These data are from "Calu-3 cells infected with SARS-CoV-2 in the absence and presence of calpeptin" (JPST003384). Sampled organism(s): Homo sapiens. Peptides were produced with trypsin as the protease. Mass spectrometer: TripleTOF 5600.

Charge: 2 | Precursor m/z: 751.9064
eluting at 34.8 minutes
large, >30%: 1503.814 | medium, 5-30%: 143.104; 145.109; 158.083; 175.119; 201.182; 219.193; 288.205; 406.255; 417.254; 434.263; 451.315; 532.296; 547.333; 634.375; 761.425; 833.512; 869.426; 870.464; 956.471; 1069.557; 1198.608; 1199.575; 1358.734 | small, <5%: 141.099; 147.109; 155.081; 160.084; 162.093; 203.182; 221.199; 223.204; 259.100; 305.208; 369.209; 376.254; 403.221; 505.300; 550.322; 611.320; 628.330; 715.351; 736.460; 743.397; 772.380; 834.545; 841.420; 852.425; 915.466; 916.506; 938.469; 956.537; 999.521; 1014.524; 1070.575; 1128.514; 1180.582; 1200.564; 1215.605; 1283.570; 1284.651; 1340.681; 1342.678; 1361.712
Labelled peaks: y1 at 175.12 | y2 at 288.21 | y6 at 628.33 | y8 at 772.38 | y9 at 869.43 | y10 at 956.47 | y11 at 1069.56 | b1 at 434.26 | b2 at 547.33 | b3 at 634.38 | b10 at 1215.61 | y6-17 at 611.32 | y9-17 at 852.43 | y10-18 at 938.47 | a1 at 406.26 | parent-17^2 at 743.40 | whole tag at 305.21
Match: [+304.2054]-EISPGSGPGEIR (firm)
Monoisotopic mass: 1501.8043 Da
Precursor mass error: -4.0 ppm
Cleavages seen: 7 of 11
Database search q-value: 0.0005
Protein match: Band 4.1-like protein 2 (EPB41L2, O43491)
Stretches of unproven order: G5-S6, G7-E10